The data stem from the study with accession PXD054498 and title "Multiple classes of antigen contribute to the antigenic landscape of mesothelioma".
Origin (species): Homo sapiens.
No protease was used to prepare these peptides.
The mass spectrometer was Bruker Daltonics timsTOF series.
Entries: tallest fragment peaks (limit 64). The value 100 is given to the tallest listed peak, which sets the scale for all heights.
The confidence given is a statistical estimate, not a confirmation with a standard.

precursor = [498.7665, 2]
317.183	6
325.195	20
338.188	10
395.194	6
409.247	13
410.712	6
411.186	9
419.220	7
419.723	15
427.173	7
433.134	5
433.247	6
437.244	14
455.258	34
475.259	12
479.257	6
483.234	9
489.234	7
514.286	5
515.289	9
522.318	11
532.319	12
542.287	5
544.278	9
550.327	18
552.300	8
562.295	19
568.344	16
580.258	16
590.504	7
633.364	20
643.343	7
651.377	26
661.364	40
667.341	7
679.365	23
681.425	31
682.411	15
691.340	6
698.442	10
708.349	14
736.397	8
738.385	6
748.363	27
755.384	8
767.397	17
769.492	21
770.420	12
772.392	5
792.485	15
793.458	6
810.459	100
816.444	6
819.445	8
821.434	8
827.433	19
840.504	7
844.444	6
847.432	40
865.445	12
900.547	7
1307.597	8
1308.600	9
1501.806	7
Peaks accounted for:
y4+ 455.258
y5+ +L 568.344
y6+ +L 681.425
y7+ +E 810.459
b5+ 542.287
b6+ +H 679.365
b8+ +SV 865.445
y4-H2O+ 437.244
y5-H2O+ 550.327
y7-H2O+ 792.485
b4-H2O+ 411.186
b7-H2O+ 748.363
b8-H2O+ 847.432
a5+ 514.286
Best candidate: GEELLHSVL - 0.99
Molecular formula: C44H73N11O15
Calculated monoisotopic mass: 995.5288 Da
Precursor mass error: -10.3 ppm
Matched intensity: 39%
Bond coverage: 6 of 8
Stretches of unproven order: G1-E2, S7-V8